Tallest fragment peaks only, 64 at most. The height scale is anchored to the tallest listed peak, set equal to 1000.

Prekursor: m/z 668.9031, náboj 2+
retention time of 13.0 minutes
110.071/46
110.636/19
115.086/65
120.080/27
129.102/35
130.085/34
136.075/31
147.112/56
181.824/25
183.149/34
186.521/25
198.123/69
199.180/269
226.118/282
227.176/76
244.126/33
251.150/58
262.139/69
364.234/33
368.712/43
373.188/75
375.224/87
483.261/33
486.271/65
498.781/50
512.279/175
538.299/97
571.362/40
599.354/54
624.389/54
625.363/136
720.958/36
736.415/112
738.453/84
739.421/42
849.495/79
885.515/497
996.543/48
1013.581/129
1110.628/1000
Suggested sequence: LLPQFLLHLDK, 0.99
PTMs: none
Molecular formula: C65H105N15O15
Precursor error: +0.1 ppm
Backbone bonds with an ion: 9 of 10
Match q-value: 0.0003
Order taken from the database: none
Fragment ions: imm(H) at 110.07; imm(F) at 120.08; y1-H2O at 129.10; y1-NH3 at 130.09; y1 at 147.11; PQ-CO internal at 198.12; a2 at 199.18; PQ internal at 226.12; b2 at 227.18; y2-H2O at 244.13; LH internal at 251.15; y2 at 262.14; LLH internal at 364.23; PQF internal at 373.19; y3 at 375.22; LPQF internal at 486.27; y8-NH3 2+ at 498.78; y4 at 512.28; a5 at 571.36; b5 at 599.35; y5 at 625.36; PQFLLH internal at 736.42; y6 at 738.45; y7 at 885.52; y8-NH3 at 996.54; y8 at 1013.58; y9 at 1110.63

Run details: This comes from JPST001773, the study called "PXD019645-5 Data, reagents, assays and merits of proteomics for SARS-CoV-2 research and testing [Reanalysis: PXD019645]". Proteins were digested with trypsin. Mass spectrometer: Orbitrap Fusion Lumos.